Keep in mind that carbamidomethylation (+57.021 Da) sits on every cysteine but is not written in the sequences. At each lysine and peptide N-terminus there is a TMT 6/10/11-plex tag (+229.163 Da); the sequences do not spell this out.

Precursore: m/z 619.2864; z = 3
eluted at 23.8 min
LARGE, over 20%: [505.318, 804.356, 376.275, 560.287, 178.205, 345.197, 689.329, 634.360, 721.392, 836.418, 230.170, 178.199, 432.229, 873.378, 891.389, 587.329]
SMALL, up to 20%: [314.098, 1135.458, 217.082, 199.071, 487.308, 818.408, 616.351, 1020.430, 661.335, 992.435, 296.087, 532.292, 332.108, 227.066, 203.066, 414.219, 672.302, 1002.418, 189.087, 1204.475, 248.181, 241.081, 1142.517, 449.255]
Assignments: 376.275 is y1 | 505.318 is y2 | 634.360 is y3 | 721.392 is y4 | 836.418 is y5 | 345.197 is b1 | 432.229 is b2 | 560.287 is b3 | 689.329 is b4 | 804.356 is b5 | 891.389 is b6 | 1020.430 is b7 | 1135.458 is b8 | 487.308 is y2-H2O | 616.351 is y3-H2O | 818.408 is y5-H2O | 414.219 is b2-H2O | 672.302 is b4-NH3 | 873.378 is b6-H2O | 1002.418 is b7-H2O | 1204.475 is b9-H2O | 532.292 is a3 | 661.335 is a4 | 992.435 is a7 | 189.087 is internal-SE-CO | 199.071 is internal-SE-H2O | 203.066 is internal-DS | 217.082 is internal-SE | 314.098 is internal-EDS-H2O | 332.108 is internal-EDS | 230.170 is cleaved tag
Putative IDs:
1. N[+0.9840]SQEDSEDSEEK, 99%
Mods: deamidation on N1
Theoretical neutral mass: 1854.8373 Da
Cleavages seen: 11 of 11
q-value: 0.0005
From protein: Nuclear ubiquitous casein and cyclin-dependent kinase substrate 1 (Nucks1, Q80XU3)
Protein positions: 53-64
Precursor neutral mass: 1854.837 Da

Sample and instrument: This sample is of Mus musculus origin. The peptides result from digestion with trypsin. Recorded with HCD fragmentation (instrument: Orbitrap Fusion Lumos).